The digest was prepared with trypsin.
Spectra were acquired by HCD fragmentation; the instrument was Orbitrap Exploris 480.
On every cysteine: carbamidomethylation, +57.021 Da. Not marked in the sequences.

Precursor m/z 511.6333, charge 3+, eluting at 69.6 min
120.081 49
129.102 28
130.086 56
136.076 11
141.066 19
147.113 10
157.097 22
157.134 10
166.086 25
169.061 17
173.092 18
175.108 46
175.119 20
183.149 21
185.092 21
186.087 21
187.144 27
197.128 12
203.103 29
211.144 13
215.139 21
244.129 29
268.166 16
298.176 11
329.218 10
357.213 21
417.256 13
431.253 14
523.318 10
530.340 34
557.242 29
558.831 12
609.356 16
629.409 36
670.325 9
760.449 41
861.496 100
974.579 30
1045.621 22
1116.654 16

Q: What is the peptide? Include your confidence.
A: TTLTAAITMVLNKR [very high, 99%]

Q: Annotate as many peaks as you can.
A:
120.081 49 none
129.102 28 none
130.086 56 none
136.076 11 none
141.066 19 none
147.113 10 none
157.097 22 none
157.134 10 none
166.086 25 none
169.061 17 none
173.092 18 TA internal
175.108 46 a2
175.119 20 y1
183.149 21 none
185.092 21 b2-H2O
186.087 21 none
187.144 27 TL-CO internal
197.128 12 TL-H2O internal
203.103 29 b2
211.144 13 none
215.139 21 TL internal
244.129 29 TAA internal
268.166 16 none
298.176 11 b3-H2O
329.218 10 none
357.213 21 LTAA internal
417.256 13 y3
431.253 14 y7++
523.318 10 y9++
530.340 34 y4
557.242 29 none
558.831 12 y10++
609.356 16 y11++
629.409 36 y5
670.325 9 none
760.449 41 y6
861.496 100 y7
974.579 30 y8
1045.621 22 y9
1116.654 16 none